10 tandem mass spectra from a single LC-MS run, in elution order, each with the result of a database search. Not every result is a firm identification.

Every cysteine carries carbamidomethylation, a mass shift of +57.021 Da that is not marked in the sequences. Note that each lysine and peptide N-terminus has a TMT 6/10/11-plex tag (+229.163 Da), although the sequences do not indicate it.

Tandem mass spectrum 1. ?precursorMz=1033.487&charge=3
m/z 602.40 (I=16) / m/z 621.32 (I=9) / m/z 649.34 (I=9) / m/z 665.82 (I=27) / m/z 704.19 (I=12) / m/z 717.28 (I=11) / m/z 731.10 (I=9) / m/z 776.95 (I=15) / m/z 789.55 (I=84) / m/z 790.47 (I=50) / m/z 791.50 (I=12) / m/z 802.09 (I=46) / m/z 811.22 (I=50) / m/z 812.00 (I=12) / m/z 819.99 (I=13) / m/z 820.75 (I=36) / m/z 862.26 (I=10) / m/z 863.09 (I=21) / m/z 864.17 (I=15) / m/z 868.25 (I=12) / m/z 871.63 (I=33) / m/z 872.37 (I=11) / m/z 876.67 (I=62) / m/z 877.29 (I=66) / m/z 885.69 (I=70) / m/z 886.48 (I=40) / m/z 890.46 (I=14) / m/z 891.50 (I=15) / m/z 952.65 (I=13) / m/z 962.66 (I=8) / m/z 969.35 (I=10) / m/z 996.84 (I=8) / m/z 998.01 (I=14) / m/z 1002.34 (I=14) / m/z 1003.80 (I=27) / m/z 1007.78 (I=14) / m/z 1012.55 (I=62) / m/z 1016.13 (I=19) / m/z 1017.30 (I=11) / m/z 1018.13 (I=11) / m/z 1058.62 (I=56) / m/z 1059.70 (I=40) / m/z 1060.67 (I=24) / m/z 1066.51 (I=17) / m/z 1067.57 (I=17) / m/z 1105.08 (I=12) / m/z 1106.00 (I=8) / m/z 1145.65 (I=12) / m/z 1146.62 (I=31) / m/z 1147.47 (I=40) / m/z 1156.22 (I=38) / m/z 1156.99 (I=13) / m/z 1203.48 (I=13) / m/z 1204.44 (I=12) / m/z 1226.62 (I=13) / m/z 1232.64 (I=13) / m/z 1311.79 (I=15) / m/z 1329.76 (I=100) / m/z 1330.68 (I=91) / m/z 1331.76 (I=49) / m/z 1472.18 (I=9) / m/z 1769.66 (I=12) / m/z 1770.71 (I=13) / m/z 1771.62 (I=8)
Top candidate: SSSSASQSN[Deamidated]HSCTSMPSSPATPASGTK
Match probability: 70%
Runners-up: SSSSASQ[Deamidated]SNHSCTSMPSSPATPASGTK 20%
Too few site-determining ions to place the modification firmly.
Source protein: Microtubule-actin cross-linking factor 1, isoforms 6/7 (MACF1, O94854)
Peak assignments (first sequence): y4 at 621.32, y6 at 789.55, y7 at 890.46, y9 at 1058.62, y10 at 1145.65, y11 at 1232.64, y12 at 1329.76, y13²⁺ at 731.10, b5 at 649.34, b9 at 1066.51, b10 at 1203.48, b10²⁺ at 602.40, b14²⁺ at 819.99, b15 at 1769.66, b15²⁺ at 885.69, b20²⁺ at 1105.08, b15-H2O²⁺ at 876.67, b21-H2O²⁺ at 1146.62, b25²⁺ or y12-H2O at 1311.79, y6 13C at 790.47, y9 13C at 1059.70, b10 13C at 1204.44, y12 13C at 1330.68, b15 13C at 1770.71

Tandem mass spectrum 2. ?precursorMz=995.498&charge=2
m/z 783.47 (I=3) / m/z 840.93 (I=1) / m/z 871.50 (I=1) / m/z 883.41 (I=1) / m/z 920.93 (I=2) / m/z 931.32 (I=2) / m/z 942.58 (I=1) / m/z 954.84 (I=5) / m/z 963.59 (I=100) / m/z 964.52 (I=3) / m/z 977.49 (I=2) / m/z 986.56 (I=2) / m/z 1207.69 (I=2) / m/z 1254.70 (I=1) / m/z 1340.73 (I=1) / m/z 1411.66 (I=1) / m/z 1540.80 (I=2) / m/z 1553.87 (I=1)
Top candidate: PGGNVEGATQSLAEQM[Oxidation]R
Match probability: 90%
Share of listed intensity explained: 7%
Source protein: Sequestosome-1 (SQSTM1, Q13501)
Residues whose order the peaks leave open: P1-E6, G7-L12, A13-E14, Q15-R17
Peak assignments: y11 at 1207.69, b6 at 783.47, b12 at 1340.73, b14 at 1540.80, precursor-H2O²⁺ at 986.56

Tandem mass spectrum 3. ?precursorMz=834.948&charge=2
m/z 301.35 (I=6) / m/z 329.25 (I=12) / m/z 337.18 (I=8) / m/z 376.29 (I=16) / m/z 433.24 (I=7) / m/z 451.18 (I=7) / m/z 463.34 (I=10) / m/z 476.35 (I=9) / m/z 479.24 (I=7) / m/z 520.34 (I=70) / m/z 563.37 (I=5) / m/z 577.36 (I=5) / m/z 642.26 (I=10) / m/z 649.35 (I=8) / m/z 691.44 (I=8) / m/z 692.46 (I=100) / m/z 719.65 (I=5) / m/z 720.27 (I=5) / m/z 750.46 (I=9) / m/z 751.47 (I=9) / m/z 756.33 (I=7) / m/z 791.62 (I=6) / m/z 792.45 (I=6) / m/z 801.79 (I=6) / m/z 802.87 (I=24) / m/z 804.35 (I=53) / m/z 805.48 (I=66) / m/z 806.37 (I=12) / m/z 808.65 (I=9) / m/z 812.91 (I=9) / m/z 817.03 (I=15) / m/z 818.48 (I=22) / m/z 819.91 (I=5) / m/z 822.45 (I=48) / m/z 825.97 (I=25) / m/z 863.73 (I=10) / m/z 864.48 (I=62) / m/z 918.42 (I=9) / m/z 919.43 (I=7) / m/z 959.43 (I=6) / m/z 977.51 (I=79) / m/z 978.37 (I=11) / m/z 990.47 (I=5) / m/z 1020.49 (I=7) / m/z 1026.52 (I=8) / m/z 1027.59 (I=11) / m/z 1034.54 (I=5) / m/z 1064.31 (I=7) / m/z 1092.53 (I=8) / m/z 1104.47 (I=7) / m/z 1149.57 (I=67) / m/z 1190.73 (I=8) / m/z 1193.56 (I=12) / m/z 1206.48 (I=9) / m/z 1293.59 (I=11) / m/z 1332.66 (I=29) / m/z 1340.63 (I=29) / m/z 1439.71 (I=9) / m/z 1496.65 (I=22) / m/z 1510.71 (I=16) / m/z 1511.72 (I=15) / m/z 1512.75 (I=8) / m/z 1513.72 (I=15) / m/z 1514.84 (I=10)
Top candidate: VFTDGDLGDSGK
Match probability: 99%
Share of listed intensity explained: 54%
Source protein: Clustered mitochondria protein homolog (CLUH, O75153)
Termini: one end was not made by the enzyme
Residues whose order the peaks leave open: G5-D6, L7-G8
Peak assignments: y1 at 376.29, y2 at 433.24, y3 at 520.34, y6 at 805.48, y8 at 977.51, y9 at 1092.53, y10 at 1193.56, y11 at 1340.63, b1 at 329.25, b2 at 476.35, b3 at 577.36, b6 at 864.48, b8 at 1034.54, b9 at 1149.57, b11 at 1293.59, a1 at 301.35, y5 or b4 at 692.46, precursor-H2O²⁺ at 825.97, y6 13C at 806.37, y8 13C at 978.37

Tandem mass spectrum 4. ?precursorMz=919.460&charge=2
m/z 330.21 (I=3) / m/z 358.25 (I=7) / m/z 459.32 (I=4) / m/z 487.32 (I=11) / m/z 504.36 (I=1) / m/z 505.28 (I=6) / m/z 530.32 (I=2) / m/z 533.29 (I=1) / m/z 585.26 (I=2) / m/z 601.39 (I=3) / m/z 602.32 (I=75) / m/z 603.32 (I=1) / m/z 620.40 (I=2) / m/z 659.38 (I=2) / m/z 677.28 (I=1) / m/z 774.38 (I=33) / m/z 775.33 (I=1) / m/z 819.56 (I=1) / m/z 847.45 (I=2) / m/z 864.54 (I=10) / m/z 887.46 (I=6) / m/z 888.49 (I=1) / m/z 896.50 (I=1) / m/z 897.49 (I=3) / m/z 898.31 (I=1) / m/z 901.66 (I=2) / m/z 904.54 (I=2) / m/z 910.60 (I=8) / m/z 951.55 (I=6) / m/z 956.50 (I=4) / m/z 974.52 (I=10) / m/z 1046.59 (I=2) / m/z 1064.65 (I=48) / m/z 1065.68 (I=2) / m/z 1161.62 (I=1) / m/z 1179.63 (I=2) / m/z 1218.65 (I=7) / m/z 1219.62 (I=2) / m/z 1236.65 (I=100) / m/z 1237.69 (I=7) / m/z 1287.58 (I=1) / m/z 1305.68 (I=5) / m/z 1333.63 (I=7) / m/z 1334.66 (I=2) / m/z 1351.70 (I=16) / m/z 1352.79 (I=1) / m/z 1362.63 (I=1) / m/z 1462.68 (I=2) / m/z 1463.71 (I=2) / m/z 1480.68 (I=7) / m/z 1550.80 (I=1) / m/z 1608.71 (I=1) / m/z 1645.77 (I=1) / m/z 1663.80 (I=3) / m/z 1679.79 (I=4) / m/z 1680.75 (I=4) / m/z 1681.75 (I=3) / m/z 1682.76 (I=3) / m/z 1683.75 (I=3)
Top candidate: QEN[Deamidated]GDLSPFSGTSLR
Match probability: 99%
Share of listed intensity explained: 83%
Source protein: Isoform 2 of 1-phosphatidylinositol 4,5-bisphosphate phosphodiesterase gamma-1 (PLCG1, P19174-2)
Residues whose order the peaks leave open: P8-F9, G11-S13
Peak assignments: y6 at 620.40, y8 at 864.54, y9 at 951.55, y10 at 1064.65, y11 at 1179.63, y12 at 1236.65, y13 at 1351.70, y14 at 1480.68, b2 at 487.32, b3 at 602.32, b4 at 659.38, b5 at 774.38, b6 at 887.46, b7 at 974.52, b10 at 1305.68, b13 at 1550.80, b14 at 1663.80, y10-H2O at 1046.59, y11-H2O at 1161.62, y13-H2O at 1333.63, y14-H2O at 1462.68, b7-H2O at 956.50, a1 at 330.21, precursor-H2O²⁺ at 910.60, b5 13C at 775.33, b6 13C at 888.49, y10 13C at 1065.68, y12 13C at 1237.69, y13 13C at 1352.79

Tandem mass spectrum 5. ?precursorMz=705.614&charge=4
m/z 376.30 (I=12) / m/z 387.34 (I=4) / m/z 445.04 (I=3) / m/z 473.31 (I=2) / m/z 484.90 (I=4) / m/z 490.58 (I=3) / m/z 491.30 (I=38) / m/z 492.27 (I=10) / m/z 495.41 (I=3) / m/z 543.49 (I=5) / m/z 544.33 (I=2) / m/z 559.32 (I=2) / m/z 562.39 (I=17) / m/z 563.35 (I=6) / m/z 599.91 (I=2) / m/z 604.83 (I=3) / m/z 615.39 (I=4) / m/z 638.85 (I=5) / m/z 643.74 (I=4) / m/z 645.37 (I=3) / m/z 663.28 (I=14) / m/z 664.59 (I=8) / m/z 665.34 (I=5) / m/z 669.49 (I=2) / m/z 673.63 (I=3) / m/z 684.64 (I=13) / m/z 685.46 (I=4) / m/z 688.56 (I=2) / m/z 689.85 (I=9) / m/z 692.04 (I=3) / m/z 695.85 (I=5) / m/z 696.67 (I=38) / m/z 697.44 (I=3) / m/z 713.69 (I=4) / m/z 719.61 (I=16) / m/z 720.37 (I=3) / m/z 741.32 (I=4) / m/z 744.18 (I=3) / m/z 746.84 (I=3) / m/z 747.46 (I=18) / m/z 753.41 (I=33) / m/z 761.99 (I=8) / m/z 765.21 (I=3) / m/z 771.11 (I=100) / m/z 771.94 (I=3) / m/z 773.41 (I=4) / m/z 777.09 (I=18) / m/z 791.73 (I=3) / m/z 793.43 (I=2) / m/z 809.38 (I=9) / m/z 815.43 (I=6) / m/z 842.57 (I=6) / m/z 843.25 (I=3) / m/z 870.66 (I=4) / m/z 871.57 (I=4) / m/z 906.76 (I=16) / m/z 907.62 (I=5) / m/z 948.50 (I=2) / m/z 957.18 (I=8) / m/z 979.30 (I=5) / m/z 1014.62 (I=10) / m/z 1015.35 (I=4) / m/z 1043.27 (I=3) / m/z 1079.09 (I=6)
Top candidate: NEAELSLVLSHCTGATDGATADK isolated at M+1
Match probability: 99%
Share of listed intensity explained: 25%
Source protein: Vacuolar protein sorting-associated protein 16 homolog (VPS16, Q9H269)
Residues whose order the peaks leave open: N1-T13, G14-A15, T16-D17, G18-A19
Peak assignments: y1 at 376.30, y2 at 491.30, y3 at 562.39, y4 at 663.28, b13²⁺ at 842.57, b15²⁺ at 906.76, b17²⁺ at 1014.62, y6-H2O at 773.41, y12-H2O²⁺ at 689.85, y2 13C at 492.27, y3 13C at 563.35

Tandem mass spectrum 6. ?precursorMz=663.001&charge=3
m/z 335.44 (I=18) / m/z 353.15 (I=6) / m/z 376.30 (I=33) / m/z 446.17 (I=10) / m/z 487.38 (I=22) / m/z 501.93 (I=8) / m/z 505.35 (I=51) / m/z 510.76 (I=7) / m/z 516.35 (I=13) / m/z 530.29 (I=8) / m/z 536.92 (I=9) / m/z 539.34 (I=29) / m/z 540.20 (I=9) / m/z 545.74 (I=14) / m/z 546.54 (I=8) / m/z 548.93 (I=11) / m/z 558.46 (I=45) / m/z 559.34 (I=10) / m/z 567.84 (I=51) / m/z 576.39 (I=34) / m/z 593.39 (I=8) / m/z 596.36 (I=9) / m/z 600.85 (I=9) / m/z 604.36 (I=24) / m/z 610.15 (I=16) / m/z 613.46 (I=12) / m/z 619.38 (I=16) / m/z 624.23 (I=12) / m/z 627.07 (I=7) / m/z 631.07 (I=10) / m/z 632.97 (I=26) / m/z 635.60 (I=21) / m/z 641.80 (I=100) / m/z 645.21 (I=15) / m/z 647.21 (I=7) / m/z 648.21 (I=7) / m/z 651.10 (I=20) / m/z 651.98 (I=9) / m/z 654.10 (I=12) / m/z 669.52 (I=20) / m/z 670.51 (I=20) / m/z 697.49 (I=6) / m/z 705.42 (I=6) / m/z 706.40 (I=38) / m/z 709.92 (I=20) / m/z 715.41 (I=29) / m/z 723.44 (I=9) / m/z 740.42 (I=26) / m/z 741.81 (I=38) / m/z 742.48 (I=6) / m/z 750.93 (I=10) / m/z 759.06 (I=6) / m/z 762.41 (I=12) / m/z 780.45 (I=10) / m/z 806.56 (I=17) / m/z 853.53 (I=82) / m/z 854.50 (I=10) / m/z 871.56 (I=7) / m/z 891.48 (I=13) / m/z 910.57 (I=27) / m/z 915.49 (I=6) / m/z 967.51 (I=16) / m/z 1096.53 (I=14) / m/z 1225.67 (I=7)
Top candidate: unknown

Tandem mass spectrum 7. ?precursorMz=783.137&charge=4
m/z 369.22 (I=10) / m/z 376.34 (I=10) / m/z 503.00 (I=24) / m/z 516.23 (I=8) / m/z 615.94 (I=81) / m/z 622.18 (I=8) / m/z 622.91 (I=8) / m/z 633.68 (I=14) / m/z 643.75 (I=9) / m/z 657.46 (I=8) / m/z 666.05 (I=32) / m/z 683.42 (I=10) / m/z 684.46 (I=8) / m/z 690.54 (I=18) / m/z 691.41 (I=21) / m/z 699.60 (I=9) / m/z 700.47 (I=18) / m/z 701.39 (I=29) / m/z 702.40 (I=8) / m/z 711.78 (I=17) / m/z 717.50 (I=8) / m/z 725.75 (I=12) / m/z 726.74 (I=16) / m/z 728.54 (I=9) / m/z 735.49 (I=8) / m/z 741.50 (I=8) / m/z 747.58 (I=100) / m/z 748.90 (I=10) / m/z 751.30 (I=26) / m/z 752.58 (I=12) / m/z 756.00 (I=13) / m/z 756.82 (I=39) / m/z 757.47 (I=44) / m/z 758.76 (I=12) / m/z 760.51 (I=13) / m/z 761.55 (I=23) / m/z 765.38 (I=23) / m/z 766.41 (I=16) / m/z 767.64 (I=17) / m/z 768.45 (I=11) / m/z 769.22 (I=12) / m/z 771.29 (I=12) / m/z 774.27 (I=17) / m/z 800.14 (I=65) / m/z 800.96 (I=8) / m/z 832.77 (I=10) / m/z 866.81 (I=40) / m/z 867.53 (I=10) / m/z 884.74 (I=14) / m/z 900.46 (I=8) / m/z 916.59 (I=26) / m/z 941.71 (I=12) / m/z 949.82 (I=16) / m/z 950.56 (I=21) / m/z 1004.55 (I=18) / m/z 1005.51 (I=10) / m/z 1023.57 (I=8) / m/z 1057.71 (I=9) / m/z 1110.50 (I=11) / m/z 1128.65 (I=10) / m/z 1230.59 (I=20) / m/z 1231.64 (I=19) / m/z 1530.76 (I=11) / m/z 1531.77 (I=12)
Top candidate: DCPVSNINNSSIPSALPEPMTASEAAAR isolated at M+1
Match probability: 60%
Peak assignments: y10 at 1004.55, y10²⁺ at 503.00, y12 at 1230.59, y12²⁺ at 615.94, y15²⁺ at 751.30, y16²⁺ at 800.14, y21²⁺ at 1057.71, b4 at 701.39, b10²⁺ at 666.05, b12 at 1530.76, y7-H2O at 657.46, b4-H2O at 683.42, b4 13C at 702.40, y10 13C at 1005.51, y12 13C at 1231.64, b12 13C at 1531.77

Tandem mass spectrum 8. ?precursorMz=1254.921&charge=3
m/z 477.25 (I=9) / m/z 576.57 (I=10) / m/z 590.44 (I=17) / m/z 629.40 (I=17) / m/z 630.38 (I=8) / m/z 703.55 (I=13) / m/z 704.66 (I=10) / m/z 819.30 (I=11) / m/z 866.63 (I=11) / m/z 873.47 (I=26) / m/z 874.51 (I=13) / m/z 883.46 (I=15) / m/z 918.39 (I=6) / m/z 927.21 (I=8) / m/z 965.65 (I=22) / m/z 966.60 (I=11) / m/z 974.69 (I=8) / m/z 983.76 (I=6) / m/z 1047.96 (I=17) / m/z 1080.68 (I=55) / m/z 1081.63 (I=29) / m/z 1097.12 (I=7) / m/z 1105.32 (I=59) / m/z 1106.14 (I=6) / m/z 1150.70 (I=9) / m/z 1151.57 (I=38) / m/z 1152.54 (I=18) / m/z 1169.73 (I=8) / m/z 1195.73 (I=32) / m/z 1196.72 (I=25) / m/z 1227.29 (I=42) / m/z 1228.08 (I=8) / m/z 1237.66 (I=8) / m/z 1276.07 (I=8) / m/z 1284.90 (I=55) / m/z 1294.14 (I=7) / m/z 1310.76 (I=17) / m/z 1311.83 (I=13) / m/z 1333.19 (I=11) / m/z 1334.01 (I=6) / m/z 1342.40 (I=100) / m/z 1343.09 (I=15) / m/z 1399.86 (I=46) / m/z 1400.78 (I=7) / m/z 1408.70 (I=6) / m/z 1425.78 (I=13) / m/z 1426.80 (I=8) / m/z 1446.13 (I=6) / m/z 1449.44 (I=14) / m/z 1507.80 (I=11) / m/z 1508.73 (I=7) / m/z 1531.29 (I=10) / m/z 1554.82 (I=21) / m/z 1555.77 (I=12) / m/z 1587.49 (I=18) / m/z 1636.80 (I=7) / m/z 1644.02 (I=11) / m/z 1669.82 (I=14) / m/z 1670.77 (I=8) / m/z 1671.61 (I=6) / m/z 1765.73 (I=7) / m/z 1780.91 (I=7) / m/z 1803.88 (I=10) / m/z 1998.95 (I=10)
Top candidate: RQDEDYDEQVEESLQDEDDN[Deamidated]DVYILTK
Match probability: 98%
Share of listed intensity explained: 86%
Source protein: Importin-5 (IPO5, O00410)
Residues whose order the peaks leave open: R1-D3, E4-D5, Y6-D7, E8-Q9, T26-K27
Peak assignments: y2 at 477.25, y3 at 590.44, y4 at 703.55, y5 at 866.63, y6 at 965.65, y7 at 1080.68, y8 at 1195.73, y9 at 1310.76, y10 at 1425.78, y11 at 1554.82, y12 at 1669.82, y22²⁺ at 1446.13, b3 at 629.40, b5 at 873.47, b7 at 1151.57, b7²⁺ at 576.57, b9 at 1408.70, b10 at 1507.80, b11 at 1636.80, b12 at 1765.73, b12²⁺ at 883.46, b13²⁺ at 927.21, b14²⁺ at 983.76, b15²⁺ at 1047.96, b16²⁺ at 1105.32, b18²⁺ at 1227.29, b19²⁺ at 1284.90, b20²⁺ at 1342.40, b21²⁺ at 1399.86, b22²⁺ at 1449.44, b24²⁺ at 1587.49, b25²⁺ at 1644.02, y13-NH3 at 1780.91, b14-H2O²⁺ at 974.69, b20-H2O²⁺ at 1333.19, b3 13C at 630.38, b5 13C at 874.51, y6 13C at 966.60, y7 13C at 1081.63, b7 13C at 1152.54, y8 13C at 1196.72, y9 13C at 1311.83, y10 13C at 1426.80, b10 13C at 1508.73, y11 13C at 1555.77, y12 13C at 1670.77

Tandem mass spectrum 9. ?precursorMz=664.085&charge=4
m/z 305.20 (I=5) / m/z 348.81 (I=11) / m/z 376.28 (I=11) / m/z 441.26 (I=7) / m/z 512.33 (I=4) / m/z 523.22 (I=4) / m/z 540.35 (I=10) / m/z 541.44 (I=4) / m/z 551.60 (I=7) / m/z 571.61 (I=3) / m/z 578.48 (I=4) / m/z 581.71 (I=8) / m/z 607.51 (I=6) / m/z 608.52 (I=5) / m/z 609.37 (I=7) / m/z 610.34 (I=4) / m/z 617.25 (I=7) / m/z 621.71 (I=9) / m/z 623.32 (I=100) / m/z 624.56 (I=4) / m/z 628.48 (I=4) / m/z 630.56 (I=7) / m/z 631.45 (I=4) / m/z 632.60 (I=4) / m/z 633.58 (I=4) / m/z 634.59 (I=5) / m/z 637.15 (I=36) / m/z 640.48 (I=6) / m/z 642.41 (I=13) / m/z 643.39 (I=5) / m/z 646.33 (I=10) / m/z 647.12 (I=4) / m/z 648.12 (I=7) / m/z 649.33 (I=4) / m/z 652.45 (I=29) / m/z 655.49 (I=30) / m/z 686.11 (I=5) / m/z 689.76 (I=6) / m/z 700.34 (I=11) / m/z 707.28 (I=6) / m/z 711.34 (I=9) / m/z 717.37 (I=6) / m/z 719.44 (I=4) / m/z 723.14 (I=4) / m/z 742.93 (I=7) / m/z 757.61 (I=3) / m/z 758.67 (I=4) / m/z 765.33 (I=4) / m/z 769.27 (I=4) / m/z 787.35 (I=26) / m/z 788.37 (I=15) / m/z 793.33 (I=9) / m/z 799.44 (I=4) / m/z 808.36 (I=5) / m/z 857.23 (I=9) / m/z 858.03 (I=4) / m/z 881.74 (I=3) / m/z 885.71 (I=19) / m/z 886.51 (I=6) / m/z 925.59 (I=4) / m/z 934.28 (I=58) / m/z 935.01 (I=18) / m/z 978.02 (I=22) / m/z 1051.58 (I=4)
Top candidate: D[Dehydrated]NVCSPGGATIHALHFLESGGFR
Match probability: 85%
Share of listed intensity explained: 50%
Source protein: Pyrroline-5-carboxylate reductase 2 (PYCR2, Q96C36)
Residues whose order the peaks leave open: D1-N2, G8-A9, T10-I11, H12-F16, E18-R23
Peak assignments: y6 at 652.45, y7 at 765.33, y12²⁺ at 686.11, y14²⁺ at 793.33, y16²⁺ at 857.23, y17²⁺ at 885.71, y18²⁺ at 934.28, y18³⁺ at 623.32, b2 at 441.26, b3 at 540.35, b4 at 700.34, b5 at 787.35, b11²⁺ at 642.41, a3 at 512.33, b12²⁺ or b18³⁺ at 711.34, b3 13C at 541.44, b5 13C at 788.37

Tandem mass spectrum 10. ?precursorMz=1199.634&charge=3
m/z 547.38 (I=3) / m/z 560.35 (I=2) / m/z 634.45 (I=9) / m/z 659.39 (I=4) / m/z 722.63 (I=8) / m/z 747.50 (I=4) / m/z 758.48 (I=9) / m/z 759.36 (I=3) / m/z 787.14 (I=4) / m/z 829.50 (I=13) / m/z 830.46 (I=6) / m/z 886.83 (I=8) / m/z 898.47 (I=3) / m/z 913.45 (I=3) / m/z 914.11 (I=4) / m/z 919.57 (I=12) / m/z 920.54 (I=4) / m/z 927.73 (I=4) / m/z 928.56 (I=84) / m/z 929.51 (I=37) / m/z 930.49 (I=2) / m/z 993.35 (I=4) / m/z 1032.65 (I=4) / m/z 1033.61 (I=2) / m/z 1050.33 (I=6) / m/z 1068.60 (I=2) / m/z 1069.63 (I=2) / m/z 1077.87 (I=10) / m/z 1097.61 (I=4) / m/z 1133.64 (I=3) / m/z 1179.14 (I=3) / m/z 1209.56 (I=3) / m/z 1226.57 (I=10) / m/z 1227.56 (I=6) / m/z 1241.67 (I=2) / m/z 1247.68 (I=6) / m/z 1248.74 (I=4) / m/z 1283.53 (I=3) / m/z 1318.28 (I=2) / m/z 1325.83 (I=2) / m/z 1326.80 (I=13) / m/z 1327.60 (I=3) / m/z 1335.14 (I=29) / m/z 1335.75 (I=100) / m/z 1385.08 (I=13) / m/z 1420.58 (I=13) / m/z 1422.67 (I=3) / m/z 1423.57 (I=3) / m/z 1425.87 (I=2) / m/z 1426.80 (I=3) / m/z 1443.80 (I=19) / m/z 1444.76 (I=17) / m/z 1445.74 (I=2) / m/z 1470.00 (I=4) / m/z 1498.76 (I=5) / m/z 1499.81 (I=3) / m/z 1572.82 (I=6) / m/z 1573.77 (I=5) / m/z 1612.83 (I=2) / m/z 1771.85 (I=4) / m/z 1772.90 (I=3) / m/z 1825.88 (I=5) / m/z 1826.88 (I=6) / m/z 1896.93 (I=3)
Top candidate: SNEVVAVPTN[Deamidated]GTVNNVAQEPVNTLGDISGNK
Match probability: 95%
Share of listed intensity explained: 66%
Source protein: Protein PRRC2C (PRRC2C, Q9Y520)
Residues whose order the peaks leave open: S1-E3, P8-N10, G11-V13, N15-V16, P20-V21, G25-D26, G29-K31
Peak assignments: y3 at 547.38, y4 at 634.45, y5 at 747.50, y7 at 919.57, y8 at 1032.65, y9 at 1133.64, y10 at 1247.68, y12 at 1443.80, y12²⁺ at 722.63, y13 at 1572.82, y15 at 1771.85, y24²⁺ at 1335.14, y25²⁺ at 1385.08, y26²⁺ at 1420.58, y27²⁺ at 1470.00, b3 at 560.35, b4 at 659.39, b5 at 758.48, b6 at 829.50, b7 at 928.56, b10 at 1241.67, b13 at 1498.76, b14 at 1612.83, b16 at 1825.88, b16²⁺ at 913.45, b17 at 1896.93, b19²⁺ at 1077.87, y12-NH3 at 1426.80, b19-H2O²⁺ at 1068.60, b5 13C at 759.36, b6 13C at 830.46, y7 13C at 920.54, b7 13C at 929.51, y8 13C at 1033.61, y10 13C at 1248.74, y12 13C at 1444.76, b13 13C at 1499.81, y13 13C at 1573.77, y15 13C at 1772.90, b16 13C at 1826.88

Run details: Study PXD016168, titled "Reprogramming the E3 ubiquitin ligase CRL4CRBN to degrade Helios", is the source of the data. The sample analysed here came from Homo sapiens. Digestion was done with trypsin. Note that the data were acquired on Orbitrap Fusion Lumos with CID fragmentation. Expect fragment mass errors of up to 0.5 m/z.